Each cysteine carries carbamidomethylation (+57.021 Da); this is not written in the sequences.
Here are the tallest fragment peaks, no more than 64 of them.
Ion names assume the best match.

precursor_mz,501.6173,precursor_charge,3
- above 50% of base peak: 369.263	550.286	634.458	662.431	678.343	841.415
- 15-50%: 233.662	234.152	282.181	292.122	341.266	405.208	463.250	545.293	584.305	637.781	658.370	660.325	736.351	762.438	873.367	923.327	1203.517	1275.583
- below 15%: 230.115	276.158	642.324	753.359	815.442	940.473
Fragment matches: 369.263: b3 | 662.431: b6 | 841.415: y7 | 550.286: y5 | 678.343: y6 | 660.325: y6-H2O | 282.181: b5 2+ | 233.662: b4 2+ | 341.266: a3 | 463.250: y4 | 230.115: internal TQ | 940.473: y8
Assignment: RVLPPVYQSTQSK
Assignment confidence: firm, 99%
Other candidates: n/a
Mods: none | Theoretical neutral mass: 1501.8253 Da | Matched intensity: 59% | Cleavages seen: 7 of 12 | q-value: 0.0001 | Observed mass: 1501.830 Da | Residues whose order the peaks leave open: R1-L3, T10-K13

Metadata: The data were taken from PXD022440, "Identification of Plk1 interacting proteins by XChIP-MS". Origin (species): Xenopus laevis. Recorded for this sample: material: chromatin immunoprecipitate from sperm nuclei replicated in egg extract; extract: formaldehyde cross-linked chromatin immunoprecipitation, in-gel tryptic digest. Digestion protease: trypsin. Acquired on TripleTOF 4600.